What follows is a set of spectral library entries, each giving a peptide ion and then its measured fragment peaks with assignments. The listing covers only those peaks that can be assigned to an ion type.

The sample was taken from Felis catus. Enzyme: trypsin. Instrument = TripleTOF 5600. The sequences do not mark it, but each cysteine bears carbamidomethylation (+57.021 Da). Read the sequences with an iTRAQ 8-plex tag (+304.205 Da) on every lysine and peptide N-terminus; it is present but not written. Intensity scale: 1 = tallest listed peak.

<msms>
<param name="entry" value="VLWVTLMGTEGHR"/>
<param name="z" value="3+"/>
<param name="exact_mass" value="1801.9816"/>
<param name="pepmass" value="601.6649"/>
<mzs>110.0726 159.0907 175.1187 352.1694 369.2007 404.2874 489.3639 517.3714 639.2894 656.3210 675.4519 703.4517 802.5065 885.5495 900.4386 903.5632 1001.4723</mzs>
<intensities>0.27 1.00 0.36 0.27 0.27 0.75 0.29 0.86 0.17 0.56 0.32 0.22 0.16 0.25 0.45 0.33 0.17</intensities>
<label>"H immonium" "W immonium" "y1" "y3-17" "y3" "b1" "a2" "b2" "y6-17" "y6" "a3" "b3" "b4" "b5-18" "y8" "b5" "y9"</label>
</msms>
How sure: 0.99

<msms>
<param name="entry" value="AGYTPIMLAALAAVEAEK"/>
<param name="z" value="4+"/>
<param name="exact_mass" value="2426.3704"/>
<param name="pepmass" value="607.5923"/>
<mzs>136.0762 256.1662 376.2459 433.2637 451.3261 455.2665 562.3420 568.3401 580.3636 596.3336 597.3405 679.3605 697.3918 776.4321 879.4964 907.5326 950.5341 1038.5472 1151.6562</mzs>
<intensities>0.35 0.44 0.41 0.74 1.00 0.17 0.31 0.51 0.43 0.31 0.31 0.46 0.15 0.16 0.31 0.48 0.16 0.50 0.08</intensities>
<label>"Y immonium" "LAA internal" "b1" "b2" "y1" "PIML internal" "y2-18" "a3" "y2" "b3" "PIMLAA internal" "b4-18" "b4" "b5-18" "y5" "b6" "y6" "b7" "b8"</label>
</msms>
How sure: 0.99